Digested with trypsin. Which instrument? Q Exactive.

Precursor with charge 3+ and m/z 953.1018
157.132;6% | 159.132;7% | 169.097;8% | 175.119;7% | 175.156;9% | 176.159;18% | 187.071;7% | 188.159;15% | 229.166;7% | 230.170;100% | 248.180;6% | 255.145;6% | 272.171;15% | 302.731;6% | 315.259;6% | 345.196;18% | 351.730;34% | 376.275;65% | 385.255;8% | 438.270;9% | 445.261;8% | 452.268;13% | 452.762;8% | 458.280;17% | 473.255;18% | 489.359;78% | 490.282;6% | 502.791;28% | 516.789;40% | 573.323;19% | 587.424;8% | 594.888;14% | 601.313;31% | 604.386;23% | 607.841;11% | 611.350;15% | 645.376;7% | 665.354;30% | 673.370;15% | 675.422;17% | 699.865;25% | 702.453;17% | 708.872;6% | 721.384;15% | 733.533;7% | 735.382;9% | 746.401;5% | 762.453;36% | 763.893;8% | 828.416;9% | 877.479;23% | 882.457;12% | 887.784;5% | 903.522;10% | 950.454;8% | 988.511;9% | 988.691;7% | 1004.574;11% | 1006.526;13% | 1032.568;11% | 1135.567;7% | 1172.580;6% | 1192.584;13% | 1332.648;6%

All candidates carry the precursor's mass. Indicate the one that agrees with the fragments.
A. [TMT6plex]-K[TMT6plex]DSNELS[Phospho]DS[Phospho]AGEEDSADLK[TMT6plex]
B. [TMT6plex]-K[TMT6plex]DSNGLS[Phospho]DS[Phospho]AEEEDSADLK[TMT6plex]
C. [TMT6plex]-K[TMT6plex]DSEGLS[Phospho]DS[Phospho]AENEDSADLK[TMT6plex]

Best fit: A

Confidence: near certain
Peak assignments:
230.170	cleaved tag
489.359	y2
376.275	y1
516.789	b5 2+
762.453	y5
351.730	b2 2+
665.354	b8-H3PO4 2+
604.386	y3
877.479	y6
675.422	y4
702.453	b2
1192.584	y9
1006.526	y7
452.268	b4 2+
1032.568	b5
1004.574	a5
607.841	b7-H3PO4 2+
903.522	b4
988.511	y7-H2O
587.424	b1
1135.567	y8
187.071	internal GE
1332.648	y11-H3PO4